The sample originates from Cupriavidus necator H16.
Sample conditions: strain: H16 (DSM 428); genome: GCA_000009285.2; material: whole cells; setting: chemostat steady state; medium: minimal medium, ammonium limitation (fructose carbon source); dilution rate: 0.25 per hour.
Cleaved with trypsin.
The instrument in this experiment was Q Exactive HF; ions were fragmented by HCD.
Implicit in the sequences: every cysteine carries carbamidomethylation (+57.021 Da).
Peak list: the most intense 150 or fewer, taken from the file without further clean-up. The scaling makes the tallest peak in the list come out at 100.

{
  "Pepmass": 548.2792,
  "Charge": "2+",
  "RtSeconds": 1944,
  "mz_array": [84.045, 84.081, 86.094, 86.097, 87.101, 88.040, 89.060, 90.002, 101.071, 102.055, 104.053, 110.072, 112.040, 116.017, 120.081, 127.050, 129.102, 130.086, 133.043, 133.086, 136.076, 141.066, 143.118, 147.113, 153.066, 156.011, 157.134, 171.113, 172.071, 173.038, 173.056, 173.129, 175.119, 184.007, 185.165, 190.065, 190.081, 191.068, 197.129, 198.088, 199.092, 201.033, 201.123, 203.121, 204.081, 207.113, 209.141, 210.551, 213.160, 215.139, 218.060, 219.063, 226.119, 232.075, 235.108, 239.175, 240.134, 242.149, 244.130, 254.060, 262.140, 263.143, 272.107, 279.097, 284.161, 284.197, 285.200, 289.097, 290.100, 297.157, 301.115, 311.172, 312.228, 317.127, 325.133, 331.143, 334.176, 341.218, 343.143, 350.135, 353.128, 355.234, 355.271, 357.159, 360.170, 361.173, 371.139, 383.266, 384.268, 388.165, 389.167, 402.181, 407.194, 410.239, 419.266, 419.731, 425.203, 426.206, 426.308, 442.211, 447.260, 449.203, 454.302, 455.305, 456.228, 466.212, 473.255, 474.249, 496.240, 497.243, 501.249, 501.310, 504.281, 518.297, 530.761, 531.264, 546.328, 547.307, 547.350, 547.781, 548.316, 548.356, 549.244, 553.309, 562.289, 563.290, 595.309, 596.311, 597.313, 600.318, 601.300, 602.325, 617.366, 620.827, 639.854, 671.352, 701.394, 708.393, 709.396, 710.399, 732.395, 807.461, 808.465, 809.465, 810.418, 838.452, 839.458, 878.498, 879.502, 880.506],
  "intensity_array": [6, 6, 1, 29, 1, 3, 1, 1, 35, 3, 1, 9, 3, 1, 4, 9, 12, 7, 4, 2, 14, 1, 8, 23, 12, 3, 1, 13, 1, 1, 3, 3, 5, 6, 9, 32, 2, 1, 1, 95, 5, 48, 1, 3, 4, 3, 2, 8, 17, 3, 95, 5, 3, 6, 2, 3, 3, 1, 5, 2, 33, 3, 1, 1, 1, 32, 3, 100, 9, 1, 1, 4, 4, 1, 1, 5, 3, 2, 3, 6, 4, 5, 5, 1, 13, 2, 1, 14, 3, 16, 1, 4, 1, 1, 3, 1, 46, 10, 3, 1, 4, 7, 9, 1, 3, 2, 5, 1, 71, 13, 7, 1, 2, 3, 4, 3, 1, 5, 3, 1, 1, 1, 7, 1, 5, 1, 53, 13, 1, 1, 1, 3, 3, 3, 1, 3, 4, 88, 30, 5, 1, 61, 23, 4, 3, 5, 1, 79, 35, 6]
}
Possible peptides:
* GCAVLVAYDK: 99%
Chemical formula: C48H78N12O15S | Theoretical neutral mass: 1094.5430 Da | Share of listed intensity explained: 72% | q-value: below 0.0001 | Protein: S-adenosylmethionine synthase (metK, Q0KF39) | Taxon: Cupriavidus necator | Order not fixed by the main ion series: G1-C2
Ion assignments: 84.081 = immonium K-17; 86.097 = immonium L/I; 87.101 = immonium L/I iso1; 88.040 = immonium D; 129.102 = y1-18; 130.086 = y1-17; 133.043 = immonium C(cam); 136.076 = immonium Y; 143.118 = int(AV-28); 147.113 = y1; 171.113 = int(AV); 185.165 = int(VL-28); 190.065 = a2; 191.068 = a2 iso1; 204.081 = int(CA-28); 207.113 = int(AY-28); 213.160 = int(VL); 218.060 = b2; 219.063 = b2 iso1; 232.075 = int(CA); 235.108 = int(AY); 244.130 = y2-18; 262.140 = y2; 263.143 = y2 iso1; 279.097 = int(YD); 284.197 = int(AVL); 285.200 = int(AVL) iso1; 289.097 = b3; 290.100 = b3 iso1; 312.228 = int(VLV); 331.143 = int(CAV); 334.176 = int(VAY); 350.135 = int(AYD); 360.170 = a4; 361.173 = a4 iso1; 383.266 = int(AVLV); 384.268 = int(AVLV) iso1; 388.165 = b4; 389.167 = b4 iso1; 407.194 = y3-18; 425.203 = y3; 426.206 = y3 iso1; 447.260 = int(LVAY); 449.203 = int(VAYD); 473.255 = a5; 496.240 = y4; 497.243 = y4 iso1; 501.249 = b5; 595.309 = y5; 596.311 = y5 iso1; 597.313 = y5 iso2; 600.318 = b6; 671.352 = b7; 708.393 = y6; 709.396 = y6 iso1; 710.399 = y6 iso2; 807.461 = y7; 808.465 = y7 iso1; 809.465 = y7 iso2; 878.498 = y8; 879.502 = y8 iso1; 880.506 = y8 iso2